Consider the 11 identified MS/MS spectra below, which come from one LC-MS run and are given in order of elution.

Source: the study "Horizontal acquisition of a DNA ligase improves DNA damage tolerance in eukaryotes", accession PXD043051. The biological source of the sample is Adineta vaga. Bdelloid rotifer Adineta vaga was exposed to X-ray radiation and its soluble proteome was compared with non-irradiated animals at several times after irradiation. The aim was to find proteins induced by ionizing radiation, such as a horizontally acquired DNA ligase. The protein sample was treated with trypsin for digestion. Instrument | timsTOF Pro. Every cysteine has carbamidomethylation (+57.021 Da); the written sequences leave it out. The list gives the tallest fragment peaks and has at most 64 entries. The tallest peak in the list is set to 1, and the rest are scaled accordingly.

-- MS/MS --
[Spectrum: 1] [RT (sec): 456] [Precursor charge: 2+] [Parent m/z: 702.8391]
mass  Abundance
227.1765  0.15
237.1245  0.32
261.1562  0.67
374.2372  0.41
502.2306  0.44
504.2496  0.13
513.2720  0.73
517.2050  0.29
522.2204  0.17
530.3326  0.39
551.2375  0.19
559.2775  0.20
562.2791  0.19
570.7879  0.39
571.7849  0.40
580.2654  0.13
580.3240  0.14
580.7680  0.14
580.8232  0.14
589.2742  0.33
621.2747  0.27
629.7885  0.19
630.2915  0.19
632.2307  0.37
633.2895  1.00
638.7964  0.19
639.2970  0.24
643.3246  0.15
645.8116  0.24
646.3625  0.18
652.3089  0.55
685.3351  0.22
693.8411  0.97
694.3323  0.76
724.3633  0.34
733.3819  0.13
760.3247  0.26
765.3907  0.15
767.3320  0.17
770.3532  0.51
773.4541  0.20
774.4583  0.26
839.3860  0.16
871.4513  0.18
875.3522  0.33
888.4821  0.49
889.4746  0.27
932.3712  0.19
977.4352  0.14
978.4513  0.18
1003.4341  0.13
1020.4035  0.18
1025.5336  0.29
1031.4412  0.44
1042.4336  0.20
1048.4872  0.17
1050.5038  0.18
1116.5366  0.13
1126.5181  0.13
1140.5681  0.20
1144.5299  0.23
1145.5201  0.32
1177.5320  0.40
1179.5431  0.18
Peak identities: 237.1245 [a2]; 261.1562 [y2]; 374.2372 [y3]; 513.2720 [y9(2+)]; 517.2050 [b4]; 530.3326 [y5]; 562.2791 [y10-NH3(2+)]; 570.7879 [y10(2+)]; 621.2747 [b11-NH3(2+)]; 629.7885 [b11(2+)]; 630.2915 [b11(2+) iso1]; 632.2307 [b5]; 643.3246 [y11-H2O(2+)]; 652.3089 [y11(2+)]; 693.8411 [prec-H2O(2+)]; 694.3323 [prec-NH3(2+)]; 760.3247 [b6]; 773.4541 [y7]; 871.4513 [y8-NH3]; 875.3522 [b7]; 888.4821 [y8]; 932.3712 [b8]; 1025.5336 [y9]; 1031.4412 [b9]; 1116.5366 [a10]; 1126.5181 [b10-H2O]; 1140.5681 [y10]; 1144.5299 [b10]
Possible peptides:
* TYDHDKDGVINK (prob. 99%)
Share of listed intensity explained: 53%

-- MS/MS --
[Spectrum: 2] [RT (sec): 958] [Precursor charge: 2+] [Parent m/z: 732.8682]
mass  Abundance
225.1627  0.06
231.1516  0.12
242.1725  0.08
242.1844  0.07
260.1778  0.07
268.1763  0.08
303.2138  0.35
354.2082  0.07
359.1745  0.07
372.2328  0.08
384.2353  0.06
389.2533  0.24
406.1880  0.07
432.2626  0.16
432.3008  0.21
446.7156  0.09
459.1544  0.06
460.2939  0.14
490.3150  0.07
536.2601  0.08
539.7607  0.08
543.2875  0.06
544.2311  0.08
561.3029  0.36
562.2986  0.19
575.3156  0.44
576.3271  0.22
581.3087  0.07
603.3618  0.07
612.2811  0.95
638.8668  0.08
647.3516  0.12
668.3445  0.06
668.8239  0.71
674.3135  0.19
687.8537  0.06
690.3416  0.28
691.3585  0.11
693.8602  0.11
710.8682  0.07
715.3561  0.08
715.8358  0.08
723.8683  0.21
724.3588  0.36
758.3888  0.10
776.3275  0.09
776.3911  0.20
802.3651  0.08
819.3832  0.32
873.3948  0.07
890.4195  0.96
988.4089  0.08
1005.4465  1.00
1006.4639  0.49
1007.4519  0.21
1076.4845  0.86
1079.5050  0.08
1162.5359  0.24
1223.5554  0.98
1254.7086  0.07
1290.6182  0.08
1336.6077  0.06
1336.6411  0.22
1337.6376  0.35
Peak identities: 225.1627 [b2-NH3]; 242.1844 [b2]; 303.2138 [y2]; 372.2328 [b3-NH3]; 389.2533 [b3]; 432.2626 [y3]; 432.3008 [a4]; 460.2939 [b4]; 543.2875 [y4-H2O]; 561.3029 [y4]; 612.2811 [y10(2+)]; 668.8239 [y11(2+)]; 690.3416 [y5]; 723.8683 [prec-H2O(2+)]; 724.3588 [prec-NH3(2+)]; 988.4089 [y8-NH3]; 1005.4465 [y8]; 1076.4845 [y9]; 1162.5359 [b10]; 1223.5554 [y10]; 1290.6182 [b11]; 1336.6411 [y11]; 1337.6376 [y11 iso1]
Possible peptides:
* KLFAEADEEEKR (prob. 99%)
Share of listed intensity explained: 58%

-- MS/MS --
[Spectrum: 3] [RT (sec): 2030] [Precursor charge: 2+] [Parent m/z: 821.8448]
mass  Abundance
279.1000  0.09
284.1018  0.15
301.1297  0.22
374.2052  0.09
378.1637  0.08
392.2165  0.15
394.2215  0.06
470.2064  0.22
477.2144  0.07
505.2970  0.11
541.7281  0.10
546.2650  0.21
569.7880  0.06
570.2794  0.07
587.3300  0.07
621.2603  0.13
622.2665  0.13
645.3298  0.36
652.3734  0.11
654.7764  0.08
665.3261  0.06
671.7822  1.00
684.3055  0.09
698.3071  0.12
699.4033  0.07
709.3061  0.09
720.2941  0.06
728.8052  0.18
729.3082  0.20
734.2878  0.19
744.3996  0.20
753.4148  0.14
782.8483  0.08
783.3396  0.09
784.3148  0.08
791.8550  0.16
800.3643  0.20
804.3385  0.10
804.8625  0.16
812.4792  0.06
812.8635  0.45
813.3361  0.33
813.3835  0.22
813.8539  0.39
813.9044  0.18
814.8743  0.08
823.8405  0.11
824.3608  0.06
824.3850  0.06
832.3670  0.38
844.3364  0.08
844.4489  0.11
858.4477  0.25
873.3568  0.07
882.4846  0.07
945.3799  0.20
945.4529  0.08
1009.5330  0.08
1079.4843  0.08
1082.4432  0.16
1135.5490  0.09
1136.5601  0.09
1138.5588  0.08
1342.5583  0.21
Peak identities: 284.1018 [b2-NH3]; 301.1297 [b2]; 470.2064 [y3]; 541.7281 [y8(2+)]; 671.7822 [y10(2+)]; 684.3055 [y5]; 698.3071 [b5]; 720.2941 [y11-NH3(2+)]; 728.8052 [y11(2+)]; 729.3082 [y11(2+) iso1]; 813.3361 [prec-NH3(2+)]; 844.3364 [y6]; 945.3799 [y7]; 1082.4432 [y8]; 1342.5583 [y10]
Possible peptides:
* WNPYHTCVDYCK (prob. 99%)
Share of listed intensity explained: 34%

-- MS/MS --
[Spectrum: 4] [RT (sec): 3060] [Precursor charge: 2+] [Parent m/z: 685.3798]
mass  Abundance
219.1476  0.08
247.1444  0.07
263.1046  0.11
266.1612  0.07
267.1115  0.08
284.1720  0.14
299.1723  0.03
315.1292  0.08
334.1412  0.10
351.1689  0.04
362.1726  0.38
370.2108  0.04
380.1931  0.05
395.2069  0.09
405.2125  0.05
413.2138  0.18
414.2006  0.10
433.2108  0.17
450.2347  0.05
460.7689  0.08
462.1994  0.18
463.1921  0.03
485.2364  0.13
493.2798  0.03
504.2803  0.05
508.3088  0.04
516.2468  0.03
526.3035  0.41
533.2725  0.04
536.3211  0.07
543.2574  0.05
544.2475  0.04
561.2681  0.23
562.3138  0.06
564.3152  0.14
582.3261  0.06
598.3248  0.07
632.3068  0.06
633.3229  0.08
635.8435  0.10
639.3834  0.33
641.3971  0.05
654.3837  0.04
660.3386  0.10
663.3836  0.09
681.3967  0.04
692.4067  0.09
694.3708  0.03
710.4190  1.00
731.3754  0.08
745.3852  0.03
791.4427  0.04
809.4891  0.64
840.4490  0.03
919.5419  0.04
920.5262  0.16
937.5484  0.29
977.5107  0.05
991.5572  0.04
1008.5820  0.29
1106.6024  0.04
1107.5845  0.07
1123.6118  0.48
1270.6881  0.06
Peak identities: 219.1476 [a2]; 247.1444 [b2]; 263.1046 [int FD]; 266.1612 [y2-H2O]; 267.1115 [int EH]; 284.1720 [y2]; 299.1723 [int AQV]; 315.1292 [int DAQ]; 334.1412 [int FDA]; 362.1726 [b3]; 370.2108 [int AQVA]; 380.1931 [int IEH]; 395.2069 [y3-H2O]; 405.2125 [a4]; 413.2138 [y3]; 414.2006 [int DAQV]; 433.2108 [b4]; 460.7689 [y8-NH3(2+)]; 462.1994 [int FDAQ]; 493.2798 [int IIEH]; 526.3035 [y4]; 533.2725 [a5]; 543.2574 [b5-H2O]; 544.2475 [b5-NH3]; 561.2681 [b5]; 562.3138 [y10(2+)]; 635.8435 [y11(2+)]; 639.3834 [y5]; 660.3386 [b6]; 692.4067 [y6-H2O]; 710.4190 [y6]; 731.3754 [b7]; 809.4891 [y7]; 919.5419 [y8-H2O]; 920.5262 [y8-NH3]; 937.5484 [y8]; 991.5572 [y9-NH3]; 1008.5820 [y9]; 1106.6024 [y10-NH3]; 1123.6118 [y10]; 1270.6881 [y11]
Possible peptides:
* VFDAQVAIIEHK (prob. 99%)
Share of listed intensity explained: 83%

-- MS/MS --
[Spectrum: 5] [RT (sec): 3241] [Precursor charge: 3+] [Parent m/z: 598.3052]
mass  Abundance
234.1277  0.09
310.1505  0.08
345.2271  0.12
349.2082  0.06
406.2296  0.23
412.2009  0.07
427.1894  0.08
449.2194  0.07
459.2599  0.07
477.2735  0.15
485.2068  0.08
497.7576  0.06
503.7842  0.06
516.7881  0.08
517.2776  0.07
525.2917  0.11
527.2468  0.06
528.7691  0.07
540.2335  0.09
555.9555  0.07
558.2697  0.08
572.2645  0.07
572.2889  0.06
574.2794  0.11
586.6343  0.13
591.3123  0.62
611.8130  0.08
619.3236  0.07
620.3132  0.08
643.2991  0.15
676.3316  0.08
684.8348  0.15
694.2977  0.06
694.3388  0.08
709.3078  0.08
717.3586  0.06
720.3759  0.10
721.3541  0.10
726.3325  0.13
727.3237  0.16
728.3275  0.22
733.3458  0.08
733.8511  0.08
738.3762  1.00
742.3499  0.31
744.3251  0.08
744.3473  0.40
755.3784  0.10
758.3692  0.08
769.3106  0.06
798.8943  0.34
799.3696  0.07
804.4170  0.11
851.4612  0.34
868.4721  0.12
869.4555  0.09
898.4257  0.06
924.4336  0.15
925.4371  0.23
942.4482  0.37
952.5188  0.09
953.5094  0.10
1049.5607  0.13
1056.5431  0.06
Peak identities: 310.1505 [int THA]; 349.2082 [y3]; 406.2296 [y4]; 412.2009 [b7-H2O(2+)]; 459.2599 [y5-H2O]; 477.2735 [y5]; 525.2917 [y10(2+)]; 572.2645 [b4]; 574.2794 [y6-NH3]; 591.3123 [y6]; 643.2991 [b5]; 694.3388 [b12(2+)]; 720.3759 [y7-H2O]; 721.3541 [y7-NH3]; 726.3325 [b6-H2O]; 738.3762 [y7]; 744.3473 [b6]; 851.4612 [y8]; 924.4336 [b8-H2O]; 942.4482 [b8]; 952.5188 [y9]; 1049.5607 [y10]
Possible peptides:
* WFTHATPTLFNAGTTK (prob. 99%)
Share of listed intensity explained: 52%

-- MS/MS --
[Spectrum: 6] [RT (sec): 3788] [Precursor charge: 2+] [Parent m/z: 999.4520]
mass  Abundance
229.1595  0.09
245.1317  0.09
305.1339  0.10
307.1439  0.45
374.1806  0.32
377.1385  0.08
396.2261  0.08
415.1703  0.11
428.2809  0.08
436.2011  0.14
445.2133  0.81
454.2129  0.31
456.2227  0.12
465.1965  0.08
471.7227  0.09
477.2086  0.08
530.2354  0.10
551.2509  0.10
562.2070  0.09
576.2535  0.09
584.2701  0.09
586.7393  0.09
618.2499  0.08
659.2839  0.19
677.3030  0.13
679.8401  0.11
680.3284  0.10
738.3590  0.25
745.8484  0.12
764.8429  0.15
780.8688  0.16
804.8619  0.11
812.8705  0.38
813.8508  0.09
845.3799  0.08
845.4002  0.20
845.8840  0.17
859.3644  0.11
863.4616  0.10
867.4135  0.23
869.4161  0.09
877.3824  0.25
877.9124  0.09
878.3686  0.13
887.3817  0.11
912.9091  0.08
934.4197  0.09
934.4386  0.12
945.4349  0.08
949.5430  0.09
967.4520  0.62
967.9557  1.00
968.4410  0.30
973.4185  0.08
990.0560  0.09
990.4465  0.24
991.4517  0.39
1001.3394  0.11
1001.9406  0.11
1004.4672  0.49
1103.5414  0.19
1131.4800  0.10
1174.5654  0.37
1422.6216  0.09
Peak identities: 245.1317 [b2]; 307.1439 [y2]; 374.1806 [b3]; 436.2011 [y3-H2O]; 445.2133 [b4]; 454.2129 [y3]; 576.2535 [b5]; 659.2839 [b12(2+)]; 677.3030 [b6]; 738.3590 [y6]; 780.8688 [y14-CH4SO(2+)]; 812.8705 [y14(2+)]; 867.4135 [y7]; 877.3824 [y15(2+)]; 967.4520 [prec-CH4SO(2+)]; 967.9557 [prec-CH4SO(2+) iso1]; 990.4465 [prec-H2O(2+)]; 1004.4672 [y8]; 1103.5414 [y9]; 1131.4800 [b10]; 1174.5654 [y10]
Possible peptides:
* MLEAMTM[Oxidation]AVHEGNIFCK (prob. 98%)
Share of listed intensity explained: 58%

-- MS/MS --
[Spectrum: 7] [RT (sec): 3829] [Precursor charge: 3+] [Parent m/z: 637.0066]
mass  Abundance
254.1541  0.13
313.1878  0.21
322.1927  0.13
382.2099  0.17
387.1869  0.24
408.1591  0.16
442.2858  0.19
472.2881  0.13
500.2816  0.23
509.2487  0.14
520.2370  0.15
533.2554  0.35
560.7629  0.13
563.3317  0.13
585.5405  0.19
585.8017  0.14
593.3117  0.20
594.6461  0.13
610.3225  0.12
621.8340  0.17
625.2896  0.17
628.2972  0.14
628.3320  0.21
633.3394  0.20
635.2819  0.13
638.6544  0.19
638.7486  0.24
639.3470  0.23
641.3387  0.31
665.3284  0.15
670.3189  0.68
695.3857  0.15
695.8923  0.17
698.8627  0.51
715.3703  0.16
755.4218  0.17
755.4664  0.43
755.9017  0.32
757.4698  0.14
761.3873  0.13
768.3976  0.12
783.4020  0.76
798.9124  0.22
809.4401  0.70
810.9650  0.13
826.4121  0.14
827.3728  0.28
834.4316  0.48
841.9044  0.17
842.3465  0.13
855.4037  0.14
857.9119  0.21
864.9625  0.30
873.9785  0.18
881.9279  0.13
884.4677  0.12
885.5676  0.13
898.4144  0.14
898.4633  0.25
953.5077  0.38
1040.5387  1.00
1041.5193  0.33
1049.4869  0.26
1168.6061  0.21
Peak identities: 313.1878 [b3]; 382.2099 [b4-H2O]; 387.1869 [int ASLD]; 533.2554 [y5]; 610.3225 [b6-H2O]; 628.3320 [b6]; 641.3387 [y12(2+)]; 670.3189 [y6]; 698.8627 [y13(2+)]; 783.4020 [y7]; 798.9124 [y15(2+)]; 834.4316 [y16(2+)]; 898.4633 [y17(2+)]; 953.5077 [y9]; 1040.5387 [y10]; 1168.6061 [y11]
Possible peptides:
* LQASLDLQSGILHAAEDK (prob. 99%)
Share of listed intensity explained: 40%

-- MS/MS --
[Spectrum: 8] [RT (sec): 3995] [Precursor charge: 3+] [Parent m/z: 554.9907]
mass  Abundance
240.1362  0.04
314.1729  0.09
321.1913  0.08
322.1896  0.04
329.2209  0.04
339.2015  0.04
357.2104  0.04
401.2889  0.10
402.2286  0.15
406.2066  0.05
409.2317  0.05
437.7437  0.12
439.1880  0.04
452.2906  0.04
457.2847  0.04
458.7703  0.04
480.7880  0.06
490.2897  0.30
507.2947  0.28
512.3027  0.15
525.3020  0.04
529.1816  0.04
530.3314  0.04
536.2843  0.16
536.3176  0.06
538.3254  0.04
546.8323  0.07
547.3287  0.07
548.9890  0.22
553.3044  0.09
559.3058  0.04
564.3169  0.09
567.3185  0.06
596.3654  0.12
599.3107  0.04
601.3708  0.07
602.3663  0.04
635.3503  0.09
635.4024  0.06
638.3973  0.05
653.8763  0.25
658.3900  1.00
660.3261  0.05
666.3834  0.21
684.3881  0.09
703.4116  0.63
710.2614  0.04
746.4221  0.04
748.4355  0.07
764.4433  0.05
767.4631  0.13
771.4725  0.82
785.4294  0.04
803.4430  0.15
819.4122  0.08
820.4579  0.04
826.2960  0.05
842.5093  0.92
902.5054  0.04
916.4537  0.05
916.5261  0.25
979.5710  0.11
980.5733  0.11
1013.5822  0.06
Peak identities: 458.7703 [b8-H2O(2+)]; 490.2897 [y8(2+)]; 530.3314 [y4]; 546.8323 [y9(2+)]; 547.3287 [y9(2+) iso1]; 548.9890 [prec-H2O(3+)]; 553.3044 [b5-H2O]; 567.3185 [b10(2+)]; 601.3708 [y5]; 666.3834 [b6-H2O]; 767.4631 [y13(2+)]; 916.5261 [b8-H2O]; 979.5710 [y8]; 980.5733 [y8 iso1]
Possible peptides:
* EQILSLLHQALIER (prob. 85%)
* anything else (prob. 15%)
Share of listed intensity explained: 21%

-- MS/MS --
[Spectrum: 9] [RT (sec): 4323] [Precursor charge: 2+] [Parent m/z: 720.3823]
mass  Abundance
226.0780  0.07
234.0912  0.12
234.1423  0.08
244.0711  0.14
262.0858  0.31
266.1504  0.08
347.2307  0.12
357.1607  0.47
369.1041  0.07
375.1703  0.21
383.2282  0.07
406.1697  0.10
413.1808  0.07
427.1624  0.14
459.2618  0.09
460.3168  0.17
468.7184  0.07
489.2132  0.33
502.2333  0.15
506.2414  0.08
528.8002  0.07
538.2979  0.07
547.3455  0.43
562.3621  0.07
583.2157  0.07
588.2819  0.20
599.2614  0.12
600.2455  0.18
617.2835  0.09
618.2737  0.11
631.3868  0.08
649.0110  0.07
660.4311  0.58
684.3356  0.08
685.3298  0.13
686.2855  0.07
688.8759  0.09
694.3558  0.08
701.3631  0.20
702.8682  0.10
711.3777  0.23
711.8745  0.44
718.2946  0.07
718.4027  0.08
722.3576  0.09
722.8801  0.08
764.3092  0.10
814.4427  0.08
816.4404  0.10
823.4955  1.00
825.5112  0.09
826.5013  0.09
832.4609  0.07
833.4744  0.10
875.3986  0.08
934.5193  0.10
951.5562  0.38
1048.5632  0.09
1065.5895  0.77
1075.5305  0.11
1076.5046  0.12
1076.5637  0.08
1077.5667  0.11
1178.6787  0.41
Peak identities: 234.0912 [a2]; 234.1423 [y2]; 244.0711 [b2-H2O]; 262.0858 [b2]; 347.2307 [y3]; 357.1607 [b3-H2O]; 375.1703 [b3]; 406.1697 [int NQY]; 460.3168 [y4]; 489.2132 [b4]; 547.3455 [y5]; 599.2614 [b5-H2O]; 600.2455 [b5-NH3]; 660.4311 [y6]; 711.3777 [prec-H2O(2+)]; 711.8745 [prec-NH3(2+)]; 823.4955 [y7]; 875.3986 [b7-H2O]; 934.5193 [y8-NH3]; 951.5562 [y8]; 1048.5632 [y9-NH3]; 1065.5895 [y9]; 1075.5305 [b9-H2O]; 1076.5046 [b9-NH3]; 1178.6787 [y10]
Possible peptides:
* CTINQYLSLISK (prob. 99%)
Share of listed intensity explained: 66%

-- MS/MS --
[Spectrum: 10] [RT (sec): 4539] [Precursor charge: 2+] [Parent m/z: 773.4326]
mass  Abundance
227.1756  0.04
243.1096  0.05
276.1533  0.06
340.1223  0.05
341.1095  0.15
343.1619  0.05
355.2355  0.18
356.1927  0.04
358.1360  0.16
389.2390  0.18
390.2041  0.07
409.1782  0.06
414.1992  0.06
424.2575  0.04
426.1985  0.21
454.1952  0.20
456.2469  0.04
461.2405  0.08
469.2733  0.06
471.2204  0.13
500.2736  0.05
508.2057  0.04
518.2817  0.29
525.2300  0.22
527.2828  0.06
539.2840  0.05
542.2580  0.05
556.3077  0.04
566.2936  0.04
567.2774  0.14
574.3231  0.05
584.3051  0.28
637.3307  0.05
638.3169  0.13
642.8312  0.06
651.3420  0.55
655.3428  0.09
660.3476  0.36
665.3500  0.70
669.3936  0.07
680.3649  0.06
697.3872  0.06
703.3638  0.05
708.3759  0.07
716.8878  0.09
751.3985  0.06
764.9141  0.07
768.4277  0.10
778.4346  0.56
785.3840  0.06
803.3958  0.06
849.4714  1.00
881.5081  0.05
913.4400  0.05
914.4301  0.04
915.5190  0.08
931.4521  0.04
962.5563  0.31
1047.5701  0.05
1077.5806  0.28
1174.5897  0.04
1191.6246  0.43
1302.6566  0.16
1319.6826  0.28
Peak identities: 227.1756 [b2]; 243.1096 [int QN]; 276.1533 [y2]; 343.1619 [int NDI]; 355.2355 [b3]; 356.1927 [int IQN]; 358.1360 [int QND]; 389.2390 [y3]; 390.2041 [int LFE]; 414.1992 [int NDIA]; 461.2405 [int ALFE]; 469.2733 [b4]; 471.2204 [int IQND]; 500.2736 [y4-H2O]; 518.2817 [y4]; 556.3077 [a5]; 566.2936 [b5-H2O]; 567.2774 [b5-NH3]; 584.3051 [b5]; 651.3420 [y11-H2O(2+)]; 660.3476 [y11(2+)]; 665.3500 [y5]; 669.3936 [a6]; 680.3649 [b6-NH3]; 697.3872 [b6]; 708.3759 [y12-NH3(2+)]; 716.8878 [y12(2+)]; 751.3985 [b7-NH3]; 764.9141 [prec-NH3(2+)]; 768.4277 [b7]; 778.4346 [y6]; 849.4714 [y7]; 881.5081 [b8]; 962.5563 [y8]; 1077.5806 [y9]; 1174.5897 [y10-NH3]; 1191.6246 [y10]; 1302.6566 [y11-NH3]; 1319.6826 [y11]
Possible peptides:
* LIQNDIALFELEK (prob. 99%)
Share of listed intensity explained: 79%

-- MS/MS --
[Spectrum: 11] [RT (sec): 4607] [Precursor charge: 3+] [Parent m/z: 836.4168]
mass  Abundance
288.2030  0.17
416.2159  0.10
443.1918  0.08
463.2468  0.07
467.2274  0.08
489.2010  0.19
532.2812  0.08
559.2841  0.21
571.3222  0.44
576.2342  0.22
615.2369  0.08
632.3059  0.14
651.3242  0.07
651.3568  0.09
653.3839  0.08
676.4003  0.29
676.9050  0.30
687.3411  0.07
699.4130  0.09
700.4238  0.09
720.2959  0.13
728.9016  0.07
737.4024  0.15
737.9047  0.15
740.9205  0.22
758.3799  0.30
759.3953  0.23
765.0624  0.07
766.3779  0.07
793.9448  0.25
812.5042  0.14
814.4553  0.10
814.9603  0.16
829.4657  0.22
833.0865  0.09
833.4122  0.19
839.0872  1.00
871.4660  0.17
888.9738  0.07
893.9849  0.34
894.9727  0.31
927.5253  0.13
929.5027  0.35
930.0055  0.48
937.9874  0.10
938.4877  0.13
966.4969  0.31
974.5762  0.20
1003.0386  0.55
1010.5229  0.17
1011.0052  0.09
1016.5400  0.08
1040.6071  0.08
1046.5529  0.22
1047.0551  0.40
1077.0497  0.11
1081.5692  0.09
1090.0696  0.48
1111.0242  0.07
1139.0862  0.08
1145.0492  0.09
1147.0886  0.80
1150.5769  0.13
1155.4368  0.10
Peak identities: 288.2030 [y2]; 489.2010 [b4]; 571.3222 [y5]; 576.2342 [b5]; 615.2369 [b6-H2O]; 653.3839 [int PTILDI]; 676.4003 [y12(2+)]; 676.9050 [y12(2+) iso1]; 699.4130 [y6]; 740.9205 [y13(2+)]; 766.3779 [y20(3+)]; 812.5042 [y7]; 814.4553 [y14(2+)]; 814.9603 [y14(2+) iso1]; 927.5253 [y8]; 937.9874 [y16(2+)]; 938.4877 [y16(2+) iso1]; 966.4969 [y17(2+)]; 1040.6071 [y9]
Possible peptides:
* [Gln->pyro-Glu]-QVYDSGSCFEPTILDIKPADLR (prob. 99%)
Share of listed intensity explained: 26%